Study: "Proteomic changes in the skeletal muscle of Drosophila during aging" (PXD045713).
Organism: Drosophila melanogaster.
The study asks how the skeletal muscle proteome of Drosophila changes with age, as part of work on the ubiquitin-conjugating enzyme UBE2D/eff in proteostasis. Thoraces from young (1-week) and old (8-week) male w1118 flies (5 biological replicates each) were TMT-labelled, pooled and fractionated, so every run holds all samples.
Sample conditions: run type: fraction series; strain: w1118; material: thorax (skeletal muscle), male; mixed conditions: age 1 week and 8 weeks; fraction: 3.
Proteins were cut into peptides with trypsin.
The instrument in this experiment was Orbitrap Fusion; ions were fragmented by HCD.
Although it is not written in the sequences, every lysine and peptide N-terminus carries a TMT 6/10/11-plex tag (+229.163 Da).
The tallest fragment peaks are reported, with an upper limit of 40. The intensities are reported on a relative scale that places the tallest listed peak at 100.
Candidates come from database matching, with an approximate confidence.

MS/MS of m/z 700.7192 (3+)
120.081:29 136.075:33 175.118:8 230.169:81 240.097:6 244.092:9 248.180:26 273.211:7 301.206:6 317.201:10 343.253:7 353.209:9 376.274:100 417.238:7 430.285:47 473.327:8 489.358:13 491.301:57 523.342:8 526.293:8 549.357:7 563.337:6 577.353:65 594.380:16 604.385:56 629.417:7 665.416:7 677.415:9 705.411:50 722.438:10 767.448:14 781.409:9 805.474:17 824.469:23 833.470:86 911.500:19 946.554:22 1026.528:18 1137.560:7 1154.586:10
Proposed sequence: SLFQQIQDSGYLDK (prob. 99%)
Formula: C89[13C]8H152N20[15N]2O29
Precursor error: +2.5 ppm
Intensity explained: 82%
Bonds covered: 13 of 13
Species: Drosophila melanogaster
Precursor neutral mass: 2099.136 Da
Order not fixed by the main ion series: none
Fragment annotation: 120.081 imm. F | 136.075 imm. Y | 230.169 tag ion | 244.092 QD internal | 317.201 b1 | 376.274 y1 | 430.285 b2 | 491.301 y2 | 549.357 a3 | 577.353 b3 | 604.385 y3 | 677.415 a4 | 705.411 b4 | 767.448 y4 | 805.474 a5 | 824.469 y5 | 833.470 b5 | 911.500 y6 | 946.554 b6 | 1026.528 y7 | 1137.560 y8-17 | 1154.586 y8